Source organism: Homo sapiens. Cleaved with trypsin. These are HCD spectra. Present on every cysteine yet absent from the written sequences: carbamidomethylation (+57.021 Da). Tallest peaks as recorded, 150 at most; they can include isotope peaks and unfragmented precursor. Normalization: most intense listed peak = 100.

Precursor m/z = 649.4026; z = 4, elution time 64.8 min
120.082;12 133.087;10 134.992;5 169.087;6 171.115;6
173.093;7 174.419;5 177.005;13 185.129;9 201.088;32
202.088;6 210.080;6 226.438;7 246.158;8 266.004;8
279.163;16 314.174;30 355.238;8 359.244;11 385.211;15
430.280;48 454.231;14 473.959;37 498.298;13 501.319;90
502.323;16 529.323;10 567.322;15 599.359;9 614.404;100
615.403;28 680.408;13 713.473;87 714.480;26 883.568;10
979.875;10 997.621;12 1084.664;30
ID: AELALLSIVFVAVALSNGLVLAALAR, probability 0.99
Calculated mass: 2593.5571 Da
Mass error: +9.3 ppm
Bond coverage: 12 of 25
Species: Homo sapiens
Precursor neutral mass: 2593.581 Da
Stretches of unproven order: A1-E2, L6-L15, N17-L19, A25-R26
Peaks accounted for:
imm F 120.082
internal-VA 171.115
a2 173.093
internal-LA 185.129
b2 201.088
y2 246.158
b3 314.174
internal-AVAL 355.238
y3 359.244
b4 385.211
y4 430.280
b5 498.298
y5 501.319
y5 isotope 502.323
y6 614.404
y6 isotope 615.403
b7-18 680.408
y7 713.473
y7 isotope 714.480
y10 997.621
y11 1084.664